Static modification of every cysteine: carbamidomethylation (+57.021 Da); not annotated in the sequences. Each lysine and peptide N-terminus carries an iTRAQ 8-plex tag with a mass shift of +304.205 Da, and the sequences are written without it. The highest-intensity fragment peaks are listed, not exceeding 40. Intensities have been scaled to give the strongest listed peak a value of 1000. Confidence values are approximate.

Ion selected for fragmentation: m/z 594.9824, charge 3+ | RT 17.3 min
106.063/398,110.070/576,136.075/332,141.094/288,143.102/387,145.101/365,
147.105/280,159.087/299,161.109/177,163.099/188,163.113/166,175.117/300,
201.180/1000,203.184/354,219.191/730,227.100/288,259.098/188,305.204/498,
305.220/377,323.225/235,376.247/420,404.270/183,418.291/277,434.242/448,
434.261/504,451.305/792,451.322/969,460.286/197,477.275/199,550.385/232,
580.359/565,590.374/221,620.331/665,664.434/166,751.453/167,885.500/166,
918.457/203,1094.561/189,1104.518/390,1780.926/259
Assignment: EWPEEEVEK [0.99]
Molecular formula: C66[13C]14H123N17[15N]2O26
Error: -2.4 ppm
Intensity explained: 21%
Cleavages seen: 5 of 8
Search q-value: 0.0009
Residues whose order the peaks leave open: P3-E6
Fragment annotation:
434.26 b1
451.32 y1
580.36 y2
620.33 b2
1104.52 b6

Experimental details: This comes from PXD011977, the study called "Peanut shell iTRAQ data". Species: Arachis hypogaea. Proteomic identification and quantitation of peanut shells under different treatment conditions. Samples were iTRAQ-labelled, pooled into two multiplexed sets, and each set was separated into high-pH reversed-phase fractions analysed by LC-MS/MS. Protease used: trypsin. Which instrument? TripleTOF 5600.